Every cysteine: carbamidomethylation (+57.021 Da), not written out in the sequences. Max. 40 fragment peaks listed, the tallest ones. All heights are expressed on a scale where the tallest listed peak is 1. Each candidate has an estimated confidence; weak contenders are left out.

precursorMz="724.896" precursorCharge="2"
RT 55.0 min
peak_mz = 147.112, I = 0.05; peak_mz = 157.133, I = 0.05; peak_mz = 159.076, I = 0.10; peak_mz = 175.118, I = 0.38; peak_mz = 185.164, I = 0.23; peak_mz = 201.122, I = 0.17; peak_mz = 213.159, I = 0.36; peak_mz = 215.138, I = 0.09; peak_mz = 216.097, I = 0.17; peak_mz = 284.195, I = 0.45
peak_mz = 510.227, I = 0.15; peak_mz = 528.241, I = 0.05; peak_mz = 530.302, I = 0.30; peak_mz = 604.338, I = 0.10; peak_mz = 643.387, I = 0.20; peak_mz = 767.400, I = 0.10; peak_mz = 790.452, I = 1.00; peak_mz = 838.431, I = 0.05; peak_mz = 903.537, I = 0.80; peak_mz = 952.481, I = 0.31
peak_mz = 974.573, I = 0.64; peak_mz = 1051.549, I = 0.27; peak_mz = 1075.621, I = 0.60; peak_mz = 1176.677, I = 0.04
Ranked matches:
1) SANTTAIFINQLR (0.99)
Modified residues: none
Theoretical neutral mass: 1447.7783 Da
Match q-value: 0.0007
Measured neutral mass: 1447.777 Da
Order not fixed by the main ion series: S1-A2, N10-L12
Fragment ions: y6 at 790.452, y7 at 903.537, y8 at 974.573, y9 at 1075.621, y1 at 175.118, y4 at 530.302, y5 at 643.387, int. NT at 216.097, b2 at 159.076, b6-H2O at 528.241, y10 at 1176.677

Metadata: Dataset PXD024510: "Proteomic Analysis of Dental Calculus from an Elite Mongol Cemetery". Sample conditions: organism: Homo sapiens; material: dental calculus (archaeological); extract: SP3 protein extraction, trypsin digest. Enzyme: trypsin. Spectra from Q Exactive.